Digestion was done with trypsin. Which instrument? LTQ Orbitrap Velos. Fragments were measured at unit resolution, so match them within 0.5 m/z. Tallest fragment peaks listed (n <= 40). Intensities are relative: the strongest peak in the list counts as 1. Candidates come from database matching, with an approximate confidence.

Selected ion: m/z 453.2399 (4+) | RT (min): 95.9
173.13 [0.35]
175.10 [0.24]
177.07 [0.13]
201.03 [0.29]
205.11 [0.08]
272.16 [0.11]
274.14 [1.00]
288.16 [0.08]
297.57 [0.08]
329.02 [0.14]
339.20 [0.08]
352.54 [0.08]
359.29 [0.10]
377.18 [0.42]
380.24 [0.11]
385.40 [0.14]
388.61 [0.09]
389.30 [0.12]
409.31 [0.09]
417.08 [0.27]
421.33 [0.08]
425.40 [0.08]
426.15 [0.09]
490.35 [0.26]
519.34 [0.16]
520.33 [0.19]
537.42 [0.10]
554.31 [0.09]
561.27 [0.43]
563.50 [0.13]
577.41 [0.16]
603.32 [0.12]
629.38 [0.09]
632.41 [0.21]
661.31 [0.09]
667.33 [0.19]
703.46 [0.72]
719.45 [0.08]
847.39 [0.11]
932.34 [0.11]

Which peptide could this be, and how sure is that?
VTAHQFSVISHDVDVR, probability 99%

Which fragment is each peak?
a2 (173.13); y1 (175.10); b2 (201.03); b4++ (205.11); b3 (272.16); y2 (274.14); y3 (389.30); b4 (409.31); y11+++ (425.40); b5-H2O (519.34); y9++ or b5-NH3 (520.33); b5 or y14+++ (537.42); y5 (603.32); b6-NH3 (667.33)